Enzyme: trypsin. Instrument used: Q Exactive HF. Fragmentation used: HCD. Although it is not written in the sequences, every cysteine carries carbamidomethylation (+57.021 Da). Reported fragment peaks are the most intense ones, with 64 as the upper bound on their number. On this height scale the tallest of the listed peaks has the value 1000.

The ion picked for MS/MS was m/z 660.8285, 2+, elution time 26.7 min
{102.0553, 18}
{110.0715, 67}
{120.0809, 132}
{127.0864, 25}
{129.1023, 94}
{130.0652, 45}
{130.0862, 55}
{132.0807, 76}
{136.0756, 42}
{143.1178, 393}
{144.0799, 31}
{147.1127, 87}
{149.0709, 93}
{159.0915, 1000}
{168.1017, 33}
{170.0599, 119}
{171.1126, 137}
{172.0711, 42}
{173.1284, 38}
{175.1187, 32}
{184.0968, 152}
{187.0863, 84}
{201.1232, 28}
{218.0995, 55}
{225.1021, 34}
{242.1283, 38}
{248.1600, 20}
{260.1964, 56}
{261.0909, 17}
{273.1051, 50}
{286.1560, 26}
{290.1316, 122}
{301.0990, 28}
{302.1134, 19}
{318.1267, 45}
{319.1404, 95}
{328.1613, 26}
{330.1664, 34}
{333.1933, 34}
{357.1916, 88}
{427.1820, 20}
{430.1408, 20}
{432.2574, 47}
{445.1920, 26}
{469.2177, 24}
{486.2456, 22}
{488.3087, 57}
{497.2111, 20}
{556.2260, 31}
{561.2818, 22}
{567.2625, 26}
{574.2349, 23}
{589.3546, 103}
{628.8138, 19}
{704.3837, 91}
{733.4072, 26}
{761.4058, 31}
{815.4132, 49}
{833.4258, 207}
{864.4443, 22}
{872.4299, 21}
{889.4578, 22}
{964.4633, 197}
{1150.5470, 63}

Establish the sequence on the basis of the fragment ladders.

The precursor has m/z 660.8285 and charge 2+, which gives a neutral mass of 1319.642 Da.

y ladder (C-terminus first), start = water + proton (19.018):
y1 147.1127: +128.0949 = K
y2 260.1964: +113.0837 = L/I
y ion 488.3087: +228.1123 = tentatively D + L/I, or E + V, or M + P, order unknown
y ion 589.3546: +101.0459 = T
y ion 704.3837: +115.0291 = D
y ion 833.4258: +129.0421 = E
y ion 964.4633: +131.0375 = M
y ion 1150.5470: +186.0837 = W
Last y -> MH+ (whole peptide): 170.10 = tentatively A + V, or G + L/I, order unknown

Reading the b ions from the N-terminus, with a proton (1.007) as the start:
b2 171.1126: +170.1053 = tentatively A + V, or G + L/I, order unknown
b3 357.1916: +186.0790 = W

What the steps support is (170.1053 Da)WMEDT(228.1123 Da)LK; they leave the rest open. Leu and Ile weigh the same, so both are written L.

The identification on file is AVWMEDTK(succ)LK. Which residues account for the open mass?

170.1053: AV, 170.106 by calculation
228.1123: K(succ), 228.111 by calculation
Its calculated mass is 1319.643 Da, and the precursor gives 1319.642.

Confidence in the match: 99%
Fragment ions: 147.1127 y1 | 260.1964 y2 | 488.3087 y3 | 589.3546 y4 | 704.3837 y5 | 833.4258 y6 | 964.4633 y7 | 1150.5470 y8 | 171.1126 b2 | 357.1916 b3 | 129.1023 y1-H2O | 130.0862 y1-NH3 | 815.4132 y6-H2O | 567.2625 y8-NH3 2+ | 143.1178 a2 | 261.0909 ME internal | 286.1560 VW internal | 290.1316 WM-CO internal | 318.1267 WM internal | 330.1664 TK(succ) internal | 427.1820 DTK(succ)-H2O internal | 445.1920 DTK(succ) internal | 574.2349 EDTK(succ) internal | 102.0553 imm E | 159.0915 imm W